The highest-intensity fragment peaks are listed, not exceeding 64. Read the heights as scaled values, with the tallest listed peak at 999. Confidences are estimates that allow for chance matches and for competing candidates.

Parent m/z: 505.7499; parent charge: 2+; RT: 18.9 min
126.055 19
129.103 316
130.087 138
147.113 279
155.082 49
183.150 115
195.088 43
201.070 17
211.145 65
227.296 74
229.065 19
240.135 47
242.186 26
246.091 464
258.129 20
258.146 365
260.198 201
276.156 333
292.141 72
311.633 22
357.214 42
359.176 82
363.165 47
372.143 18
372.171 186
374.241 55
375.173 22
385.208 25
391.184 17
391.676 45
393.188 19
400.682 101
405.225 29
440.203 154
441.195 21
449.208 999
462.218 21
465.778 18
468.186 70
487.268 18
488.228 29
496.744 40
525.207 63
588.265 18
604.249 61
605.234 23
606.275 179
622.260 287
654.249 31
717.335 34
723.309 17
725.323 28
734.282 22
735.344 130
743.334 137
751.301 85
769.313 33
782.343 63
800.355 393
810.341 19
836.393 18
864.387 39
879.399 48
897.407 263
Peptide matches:
#1 LPGHTNDEK, very high
Modifications: none
Monoisotopic mass: 1009.4829 Da
Precursor error: +2.3 ppm
Explained intensity: 76%
Bonds covered: 7 of 8
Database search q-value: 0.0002
Measured neutral mass: 1009.485 Da
Order not shown by the fragments: T5-N6
Peaks accounted for: 129.103 (y1-H2O) | 130.087 (y1-NH3) | 147.113 (y1) | 155.082 (internal PG) | 183.150 (a2) | 195.088 (internal GH) | 211.145 (b2) | 258.146 (y2-H2O) | 276.156 (y2) | 292.141 (internal PGH) | 363.165 (y6-H2O(2+)) | 372.171 (y6(2+)) | 391.184 (y3) | 391.676 (y7-H2O(2+)) | 393.188 (internal PGHT) | 400.682 (y7(2+)) | 405.225 (b4) | 440.203 (y8-H2O(2+)) | 449.208 (y8(2+)) | 468.186 (internal HTND) | 496.744 (precursor-H2O(2+)) | 588.265 (y5-H2O) | 606.275 (y5) | 622.260 (internal PGHTND) | 717.335 (b7-H2O) | 725.323 (y6-H2O) | 735.344 (b7) | 743.334 (y6) | 782.343 (y7-H2O) | 800.355 (y7) | 836.393 (a8) | 864.387 (b8) | 879.399 (y8-H2O) | 897.407 (y8)

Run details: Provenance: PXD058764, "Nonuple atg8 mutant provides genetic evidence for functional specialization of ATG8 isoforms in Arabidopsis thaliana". The sample derives from Arabidopsis thaliana. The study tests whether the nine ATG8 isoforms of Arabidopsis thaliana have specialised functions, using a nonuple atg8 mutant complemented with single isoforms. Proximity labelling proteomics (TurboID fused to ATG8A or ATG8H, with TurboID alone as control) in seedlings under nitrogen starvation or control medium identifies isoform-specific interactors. Sample details: strain: Col-0; material: seedlings, 7-day-old; extract: streptavidin pull-down of biotinylated proteins, on-bead trypsin digest. Enzymatic digestion was performed using trypsin. Acquired on Orbitrap Exploris 480 with HCD.